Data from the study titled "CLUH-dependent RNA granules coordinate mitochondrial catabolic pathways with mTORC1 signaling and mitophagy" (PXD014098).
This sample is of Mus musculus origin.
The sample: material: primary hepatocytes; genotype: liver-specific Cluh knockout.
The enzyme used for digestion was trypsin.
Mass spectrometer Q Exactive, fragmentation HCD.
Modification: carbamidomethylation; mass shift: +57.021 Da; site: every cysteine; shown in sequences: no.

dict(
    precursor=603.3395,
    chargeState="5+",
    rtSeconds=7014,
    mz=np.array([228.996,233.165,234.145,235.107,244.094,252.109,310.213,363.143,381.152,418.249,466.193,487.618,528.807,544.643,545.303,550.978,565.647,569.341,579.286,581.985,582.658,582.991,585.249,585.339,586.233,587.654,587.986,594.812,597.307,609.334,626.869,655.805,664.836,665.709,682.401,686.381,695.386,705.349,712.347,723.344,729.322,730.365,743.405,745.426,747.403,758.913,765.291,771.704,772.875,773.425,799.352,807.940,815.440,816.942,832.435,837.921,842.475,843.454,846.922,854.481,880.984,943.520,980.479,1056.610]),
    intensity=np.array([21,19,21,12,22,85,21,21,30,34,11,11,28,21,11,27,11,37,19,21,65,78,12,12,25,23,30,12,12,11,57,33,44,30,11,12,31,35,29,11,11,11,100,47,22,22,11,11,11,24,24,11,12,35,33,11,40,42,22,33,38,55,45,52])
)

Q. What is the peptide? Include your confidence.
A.
* EERFPAIHKPIAVGSQPVLTVGTTHISK, 99%

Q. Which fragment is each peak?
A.
743.405  y7
626.869  y12 2+
943.520  y9
1056.610  y10
980.479  b8
842.475  y8
880.984  b16 2+
569.341  y11-H2O 2+
816.942  b15 2+
418.249  y12 3+
695.386  b12 2+
587.986  b16 3+ M+1
712.347  b6-H2O
528.807  y10 2+
773.425  b14 2+
587.654  b16 3+
310.213  internal PVL
234.145  y2
594.812  b10-NH3 2+
585.339  y5
686.381  y6
565.647  y17 3+
730.365  b6
807.940  b15-H2O 2+

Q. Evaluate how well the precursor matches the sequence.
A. The mass error is +1.8 ppm, as the calculated m/z is 603.3384.

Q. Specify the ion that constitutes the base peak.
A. The ion y7 gives the peak at m/z 743.405; it corresponds to the last 7 residues (GTTHISK), charge 1+.

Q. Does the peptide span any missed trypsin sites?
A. 1, after R3.

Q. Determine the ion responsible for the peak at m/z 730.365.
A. The signal at m/z 730.365 is annotated b6: the first 6 residues (EERFPA), charge 1+.